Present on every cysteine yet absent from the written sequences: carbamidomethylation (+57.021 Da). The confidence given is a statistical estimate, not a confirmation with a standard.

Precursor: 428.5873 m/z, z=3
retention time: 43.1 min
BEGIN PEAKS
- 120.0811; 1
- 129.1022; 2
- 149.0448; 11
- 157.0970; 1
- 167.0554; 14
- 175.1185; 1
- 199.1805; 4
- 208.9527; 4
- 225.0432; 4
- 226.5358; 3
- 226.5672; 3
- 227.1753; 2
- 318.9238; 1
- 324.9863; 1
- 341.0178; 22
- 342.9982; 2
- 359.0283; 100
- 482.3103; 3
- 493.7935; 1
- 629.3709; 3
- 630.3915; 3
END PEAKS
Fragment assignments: 175.1185: y1; 482.3103: y4; 493.7935: y9^2+; 157.0970: a2; 120.0811: immonium F
Candidate: SPLASFAKPLPR
Assignment confidence: 90%
PTMs: none | Molecular formula: C60H98N16O15 | Mass error: +0.2 ppm | Protein: NAD-binding protein (FOMPIDRAFT_72868, S8F6Y0) | Protein positions: 405-416 | Neutral mass: 1282.740 Da | Order taken from the database: S1-L3, A4-K8, P9-P11

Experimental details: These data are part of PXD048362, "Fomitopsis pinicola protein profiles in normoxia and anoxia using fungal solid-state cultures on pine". Organism(s): Fomitopsis pinicola. The proteins underwent trypsin digestion. Analysis was carried out on Orbitrap Exploris 480.